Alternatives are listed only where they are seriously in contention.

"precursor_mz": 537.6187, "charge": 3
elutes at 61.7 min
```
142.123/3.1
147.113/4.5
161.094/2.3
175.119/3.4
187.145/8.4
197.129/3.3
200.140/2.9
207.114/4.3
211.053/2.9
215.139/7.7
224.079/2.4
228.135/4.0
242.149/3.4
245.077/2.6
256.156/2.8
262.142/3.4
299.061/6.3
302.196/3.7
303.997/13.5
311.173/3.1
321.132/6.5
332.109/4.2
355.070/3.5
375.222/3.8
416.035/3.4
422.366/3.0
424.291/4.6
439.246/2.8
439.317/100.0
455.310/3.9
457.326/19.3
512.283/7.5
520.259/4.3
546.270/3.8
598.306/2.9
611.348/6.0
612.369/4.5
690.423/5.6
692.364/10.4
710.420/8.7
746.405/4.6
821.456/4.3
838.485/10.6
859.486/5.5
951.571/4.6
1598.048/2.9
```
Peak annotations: y1 +K at 147.113, y2 +D at 262.142, y3 +L at 375.222, y4 +H at 512.283, y5 +V at 611.348, y6 +V at 710.420, y7 +Q at 838.485, y8 +I at 951.571, y12^2+ at 692.364, b3 +GGL at 228.135, y7-NH3 at 821.456, b4-H2O at 311.173, a3 at 200.140, internal SDE at 332.109
Top hit: GGLTSDEIQVVHLDK, probability 99%
Modifications: none
Bonds covered: 9 of 14
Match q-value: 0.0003
Protein match: Nectin 1b isoform X1 (nectin1b, A0AC58HTD7)
Species: Danio rerio
Order not fixed by the main ion series: G1-L3, T4-E7

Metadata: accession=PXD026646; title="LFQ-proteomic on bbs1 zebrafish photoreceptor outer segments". Source species: Danio rerio. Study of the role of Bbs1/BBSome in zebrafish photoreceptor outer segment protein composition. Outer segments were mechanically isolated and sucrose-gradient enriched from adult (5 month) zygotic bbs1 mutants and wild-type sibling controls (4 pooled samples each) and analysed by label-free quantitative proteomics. Recorded for this sample: material: photoreceptor outer segments (retina); genotype: bbs1 knockout; time: adult, 5 months; extract: sucrose gradient enriched outer segments. Enzyme: trypsin. Measured on Q Exactive HF (HCD).